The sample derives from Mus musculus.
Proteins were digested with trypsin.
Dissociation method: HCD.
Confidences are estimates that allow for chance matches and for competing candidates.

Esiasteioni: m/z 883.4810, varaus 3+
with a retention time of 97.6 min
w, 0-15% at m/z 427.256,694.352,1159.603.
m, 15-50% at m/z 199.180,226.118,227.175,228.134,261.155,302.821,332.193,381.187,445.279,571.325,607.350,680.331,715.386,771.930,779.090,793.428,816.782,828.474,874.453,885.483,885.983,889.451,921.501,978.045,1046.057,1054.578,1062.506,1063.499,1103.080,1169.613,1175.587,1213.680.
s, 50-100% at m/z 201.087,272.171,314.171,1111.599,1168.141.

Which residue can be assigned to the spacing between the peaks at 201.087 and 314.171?
The interval measures 113.084 and matches leucine or isoleucine (L/I), residue mass 113.084.

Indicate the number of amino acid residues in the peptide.
23 residues long.

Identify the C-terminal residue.
Lysine, K.

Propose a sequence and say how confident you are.
AEIINH[Oxidation]LADLLTDQREEILLANK [very likely]

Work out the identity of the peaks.
199.180: int II-CO, 201.087: b2, 227.175: int II, 228.134: int IN, 261.155: y2, 314.171: b3, 332.193: y3, 381.187: int INH[Oxidation], 427.256: b4, 445.279: y4, 607.350: y10^2, 694.352: b6, 715.386: y12^2, 771.930: y13^2, 779.090: y20^3, 816.782: y21^3, 828.474: y14^2, 885.983: y15^2, 921.501: y16^2, 978.045: y17^2, 1054.578: y18^2, 1103.080: y19-NH3^2, 1111.599: y19^2, 1168.141: y20^2, 1213.680: y10